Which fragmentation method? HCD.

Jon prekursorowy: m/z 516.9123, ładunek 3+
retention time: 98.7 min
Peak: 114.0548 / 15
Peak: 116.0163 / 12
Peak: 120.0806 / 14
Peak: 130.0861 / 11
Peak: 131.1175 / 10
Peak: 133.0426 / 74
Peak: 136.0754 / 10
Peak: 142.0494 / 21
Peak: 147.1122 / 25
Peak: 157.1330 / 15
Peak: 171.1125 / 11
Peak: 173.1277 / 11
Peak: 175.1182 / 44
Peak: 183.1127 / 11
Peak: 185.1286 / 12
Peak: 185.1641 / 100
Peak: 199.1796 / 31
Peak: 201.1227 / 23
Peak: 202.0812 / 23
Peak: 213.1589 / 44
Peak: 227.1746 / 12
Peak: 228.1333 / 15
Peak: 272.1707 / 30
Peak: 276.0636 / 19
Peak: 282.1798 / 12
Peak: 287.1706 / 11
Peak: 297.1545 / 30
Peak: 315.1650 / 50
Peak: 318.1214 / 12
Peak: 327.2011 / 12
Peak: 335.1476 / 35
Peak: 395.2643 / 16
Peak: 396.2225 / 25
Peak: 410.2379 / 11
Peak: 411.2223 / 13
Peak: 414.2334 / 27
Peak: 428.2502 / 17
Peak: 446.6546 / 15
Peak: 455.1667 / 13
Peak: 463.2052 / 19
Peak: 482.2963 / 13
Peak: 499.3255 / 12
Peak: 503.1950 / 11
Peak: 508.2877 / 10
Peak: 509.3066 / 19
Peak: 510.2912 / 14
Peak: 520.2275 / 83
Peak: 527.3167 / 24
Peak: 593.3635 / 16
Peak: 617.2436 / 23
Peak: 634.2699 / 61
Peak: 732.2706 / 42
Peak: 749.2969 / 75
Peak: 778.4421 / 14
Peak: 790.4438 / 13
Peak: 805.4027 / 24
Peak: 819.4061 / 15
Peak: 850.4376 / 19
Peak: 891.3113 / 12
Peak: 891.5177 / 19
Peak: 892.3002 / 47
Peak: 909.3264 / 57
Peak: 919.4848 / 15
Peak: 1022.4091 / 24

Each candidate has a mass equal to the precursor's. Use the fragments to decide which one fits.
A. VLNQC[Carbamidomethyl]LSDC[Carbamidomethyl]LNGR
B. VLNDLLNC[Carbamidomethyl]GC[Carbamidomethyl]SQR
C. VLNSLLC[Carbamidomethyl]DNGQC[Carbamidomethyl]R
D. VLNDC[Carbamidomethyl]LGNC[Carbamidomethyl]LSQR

Answer: C
Per candidate, the matched b and y ions number 3 for A, 3 for B, 13 for C and 3 for D.

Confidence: high
Matched peaks: [(175.1182, "y1 +R"), (335.1476, "y2 +C[Carbamidomethyl]"), (463.2052, "y3 +Q"), (520.2275, "y4 +G"), (634.2699, "y5 +N"), (749.2969, "y6 +D"), (909.3264, "y7 +C[Carbamidomethyl]"), (455.1667, "y7++"), (1022.4091, "y8 +L"), (213.1589, "b2 +VL"), (327.2011, "b3 +N"), (414.2334, "b4 +S"), (527.3167, "b5 +L"), (318.1214, "y2-NH3"), (617.2436, "y5-NH3"), (732.2706, "y6-NH3"), (891.3113, "y7-H2O"), (892.3002, "y7-NH3"), (446.6546, "y7-NH3++"), (396.2225, "b4-H2O"), (509.3066, "b5-H2O"), (510.2912, "b5-NH3"), (185.1641, "a2"), (499.3255, "a5"), (173.1277, "internal SL-CO"), (183.1127, "internal SL-H2O"), (199.1796, "internal LL-CO"), (201.1227, "internal SL"), (202.0812, "internal NS"), (227.1746, "internal LL"), (228.1333, "internal LN"), (276.0636, "internal C[Carbamidomethyl]D"), (297.1545, "internal LNS-H2O"), (315.1650, "internal LNS"), (428.2502, "internal LNSL"), (133.0426, "C(cam) immonium")]